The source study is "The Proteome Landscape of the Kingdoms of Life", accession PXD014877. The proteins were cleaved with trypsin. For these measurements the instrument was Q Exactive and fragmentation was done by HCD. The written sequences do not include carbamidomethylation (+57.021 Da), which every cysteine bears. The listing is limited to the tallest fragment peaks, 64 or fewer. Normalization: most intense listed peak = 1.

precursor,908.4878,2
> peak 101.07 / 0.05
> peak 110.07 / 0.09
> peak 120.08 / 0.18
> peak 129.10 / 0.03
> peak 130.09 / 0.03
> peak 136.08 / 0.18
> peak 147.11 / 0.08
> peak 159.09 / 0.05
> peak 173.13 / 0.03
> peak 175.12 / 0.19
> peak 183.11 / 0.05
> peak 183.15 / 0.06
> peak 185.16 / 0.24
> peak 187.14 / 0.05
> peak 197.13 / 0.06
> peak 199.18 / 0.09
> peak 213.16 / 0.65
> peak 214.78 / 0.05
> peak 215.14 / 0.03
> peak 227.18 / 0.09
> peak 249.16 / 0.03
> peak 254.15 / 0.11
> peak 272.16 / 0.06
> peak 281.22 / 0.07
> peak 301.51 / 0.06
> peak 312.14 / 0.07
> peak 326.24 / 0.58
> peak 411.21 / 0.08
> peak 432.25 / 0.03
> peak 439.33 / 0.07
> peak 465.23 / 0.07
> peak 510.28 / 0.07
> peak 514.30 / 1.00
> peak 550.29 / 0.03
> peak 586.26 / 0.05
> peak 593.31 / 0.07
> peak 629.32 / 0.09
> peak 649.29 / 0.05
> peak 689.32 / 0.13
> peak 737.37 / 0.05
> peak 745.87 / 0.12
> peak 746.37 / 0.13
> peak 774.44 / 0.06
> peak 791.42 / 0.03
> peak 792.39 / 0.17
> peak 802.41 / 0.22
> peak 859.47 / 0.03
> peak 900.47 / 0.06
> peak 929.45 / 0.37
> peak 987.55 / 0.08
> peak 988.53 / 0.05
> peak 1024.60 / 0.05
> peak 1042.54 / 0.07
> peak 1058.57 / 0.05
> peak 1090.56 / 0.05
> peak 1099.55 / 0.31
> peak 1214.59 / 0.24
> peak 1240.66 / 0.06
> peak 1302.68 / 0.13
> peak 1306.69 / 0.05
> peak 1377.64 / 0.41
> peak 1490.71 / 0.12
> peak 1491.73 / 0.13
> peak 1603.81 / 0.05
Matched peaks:
175.12 → y1 +R
514.30 → y4 +PLE
629.32 → y5 +D
792.39 → y6 +Y
929.45 → y7 +H
465.23 → y7++
1042.54 → y8 +I
1099.55 → y9 +G
550.29 → y9++
1214.59 → y10 +D
1377.64 → y11 +Y
689.32 → y11++
1490.71 → y12 +I
745.87 → y12++
1603.81 → y13 +L
802.41 → y13++
213.16 → b2 +VL
326.24 → b3 +L
439.33 → b4 +I
774.44 → b7 +YDG
1024.60 → b9 +IH
1302.68 → b11 +YD
737.37 → y12-NH3++
185.16 → a2
199.18 → int(LL-CO)
227.18 → int(LL)
110.07 → imm(H)
136.08 → imm(Y)
746.37 → y12++ iso1
Candidates, best first:
#1 VLLIYDGIHYDPLER (99%)
Mods: none | Chemical formula: C85H130N20O24 | Error: +2.4 ppm | Intensity explained: 74% | Bond coverage: 11 of 14 | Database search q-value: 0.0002 | Protein: Ubiquitin thioesterase OTU1 (YOD1, Q5F3A6) | Residues: 213-227 | Neutral mass: 1814.961 Da | Residues the ladder does not order: V1-L2, P12-E14